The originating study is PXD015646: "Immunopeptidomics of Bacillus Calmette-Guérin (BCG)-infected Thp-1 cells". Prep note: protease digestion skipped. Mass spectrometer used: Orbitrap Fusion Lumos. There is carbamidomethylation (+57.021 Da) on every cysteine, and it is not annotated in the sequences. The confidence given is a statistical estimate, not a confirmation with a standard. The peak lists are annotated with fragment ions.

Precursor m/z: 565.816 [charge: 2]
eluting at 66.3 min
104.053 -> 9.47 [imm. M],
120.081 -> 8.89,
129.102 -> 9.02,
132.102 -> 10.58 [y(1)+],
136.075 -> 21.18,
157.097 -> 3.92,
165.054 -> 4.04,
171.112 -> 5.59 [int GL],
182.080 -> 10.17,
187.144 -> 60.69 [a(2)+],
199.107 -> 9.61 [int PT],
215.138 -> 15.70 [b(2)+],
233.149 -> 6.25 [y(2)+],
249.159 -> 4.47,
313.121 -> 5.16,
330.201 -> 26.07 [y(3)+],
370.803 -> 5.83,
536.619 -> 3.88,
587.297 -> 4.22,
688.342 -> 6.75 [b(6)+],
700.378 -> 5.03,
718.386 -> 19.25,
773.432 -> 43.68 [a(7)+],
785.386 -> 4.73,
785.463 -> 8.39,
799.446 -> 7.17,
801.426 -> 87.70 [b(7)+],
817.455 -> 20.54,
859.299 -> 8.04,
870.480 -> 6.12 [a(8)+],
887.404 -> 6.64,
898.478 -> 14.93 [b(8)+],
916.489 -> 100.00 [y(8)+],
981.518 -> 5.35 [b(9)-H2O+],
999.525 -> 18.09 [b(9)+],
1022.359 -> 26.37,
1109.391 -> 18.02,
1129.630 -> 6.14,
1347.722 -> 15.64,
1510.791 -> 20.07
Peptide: TLMERGLPTL, probability 0.99
PTMs: none
Theoretical neutral mass: 1129.6165 Da
Bond coverage: 5 of 9
Residues the ladder does not order: T1-L2, M3-G6